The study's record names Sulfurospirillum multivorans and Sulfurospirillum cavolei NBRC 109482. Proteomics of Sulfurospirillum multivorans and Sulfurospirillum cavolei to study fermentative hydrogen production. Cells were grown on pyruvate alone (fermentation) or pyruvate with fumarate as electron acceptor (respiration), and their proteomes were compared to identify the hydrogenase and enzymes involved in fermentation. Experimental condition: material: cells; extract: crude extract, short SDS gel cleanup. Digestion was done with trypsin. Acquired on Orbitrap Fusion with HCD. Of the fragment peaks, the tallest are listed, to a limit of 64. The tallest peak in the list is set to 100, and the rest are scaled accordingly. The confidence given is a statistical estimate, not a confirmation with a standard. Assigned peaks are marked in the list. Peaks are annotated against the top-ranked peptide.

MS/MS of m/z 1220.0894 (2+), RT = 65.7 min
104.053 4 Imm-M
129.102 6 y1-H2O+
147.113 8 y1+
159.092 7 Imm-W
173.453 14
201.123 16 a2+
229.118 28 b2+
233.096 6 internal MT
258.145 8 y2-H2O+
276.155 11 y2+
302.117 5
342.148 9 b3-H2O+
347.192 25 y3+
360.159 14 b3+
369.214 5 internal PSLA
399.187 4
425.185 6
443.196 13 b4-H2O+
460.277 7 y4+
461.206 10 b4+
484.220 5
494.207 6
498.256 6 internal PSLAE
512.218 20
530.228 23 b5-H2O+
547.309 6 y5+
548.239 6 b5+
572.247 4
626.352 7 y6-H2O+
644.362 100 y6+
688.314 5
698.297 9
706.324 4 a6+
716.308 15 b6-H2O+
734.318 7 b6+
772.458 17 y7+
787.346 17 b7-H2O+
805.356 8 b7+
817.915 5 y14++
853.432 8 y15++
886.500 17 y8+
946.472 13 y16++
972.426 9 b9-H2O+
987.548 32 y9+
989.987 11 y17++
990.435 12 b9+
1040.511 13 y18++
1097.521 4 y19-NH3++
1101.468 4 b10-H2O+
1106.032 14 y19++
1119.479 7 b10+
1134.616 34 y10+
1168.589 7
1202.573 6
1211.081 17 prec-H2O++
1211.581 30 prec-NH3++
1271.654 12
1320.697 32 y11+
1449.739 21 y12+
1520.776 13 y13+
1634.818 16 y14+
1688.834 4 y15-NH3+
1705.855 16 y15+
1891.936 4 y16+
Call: EVMTSWANAEWFTNKPSLAEK - secure
Monoisotopic mass: 2438.1576 Da; Mass error: +2.7 ppm; Bonds covered: 19 of 20; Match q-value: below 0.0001; Protein's organism: Sulfurospirillum multivorans; Observed mass: 2438.164 Da